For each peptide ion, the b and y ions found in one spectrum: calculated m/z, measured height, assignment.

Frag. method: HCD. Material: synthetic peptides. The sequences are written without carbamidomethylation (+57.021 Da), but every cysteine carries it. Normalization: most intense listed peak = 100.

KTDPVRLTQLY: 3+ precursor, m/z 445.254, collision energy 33
182.081=100 y1|520.298=47 b9 2+|456.269=31 b8 2+|345.177=28 b3|1039.589=17 b9|295.165=8 y2|576.840=7 b10 2+|349.203=6 b6 2+|230.150=5 b2|405.745=4 b7 2+
697.399=4 b6|173.092=2 b3 2+|397.232=2 y6 2+

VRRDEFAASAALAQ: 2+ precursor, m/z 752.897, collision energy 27
679.862=100 b13 2+|644.344=81 b12 2+|587.802=58 b11 2+|218.114=28 y2|147.076=25 y1|527.305=19 b4|552.283=17 b10 2+|516.765=6 b9 2+|331.198=5 y3|473.249=5 b8 2+
1174.596=4 b11|412.278=4 b3|1358.718=4 b13|656.347=4 b5|1287.680=4 b12|402.235=3 y4|849.446=3 y9|256.177=3 b2|978.489=3 y10|874.453=2 b7
703.363=2 y13 2+|560.304=2 y6|1249.617=2 y12|437.730=2 b7 2+|945.490=2 b8|1103.559=2 b10|803.416=1 b6|631.341=1 y7

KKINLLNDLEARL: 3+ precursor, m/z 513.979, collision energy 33
488.283=100 y4|830.437=60 y7|359.240=58 y3|601.367=43 y5|597.408=40 b5|716.394=36 y6|470.285=25 b8 2+|129.102=16 b2 2+|710.492=10 b6|370.281=9 b3
299.208=8 b5 2+|484.324=8 b4|355.750=7 b6 2+|257.197=6 b2|132.102=6 y1|939.562=6 b8|301.187=5 y5 2+|288.203=5 y2|412.771=4 b7 2+|943.521=3 y8
706.417=2 y12 2+|824.535=2 b7|415.722=1 y7 2+|472.264=1 y8 2+|526.827=1 b9 2+|591.348=1 b10 2+|358.701=1 y6 2+|244.645=1 y4 2+|1052.646=1 b9|1056.605=1 y9
1170.648=1 y10

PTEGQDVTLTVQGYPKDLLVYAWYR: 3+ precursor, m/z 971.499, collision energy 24
1093.586=100 y18 2+|1357.695=62 y23 2+|1293.174=58 y22 2+|1143.120=53 y19 2+|1200.634=51 y20 2+|712.390=51 y11 2+|986.520=42 y16 2+|199.108=41 b2|628.257=37 b6|1423.773=33 y11
727.326=31 b7|513.230=27 b5|941.457=25 b9|328.150=24 b3|1264.663=22 y21 2+|1043.062=20 y17 2+|758.362=18 y5|1408.219=16 y24 2+|1326.654=15 b13|1141.573=15 b11
915.449=15 b17 2+|857.430=15 y6|828.373=13 b8|1643.858=13 y13|1083.599=12 y8|1489.717=12 b14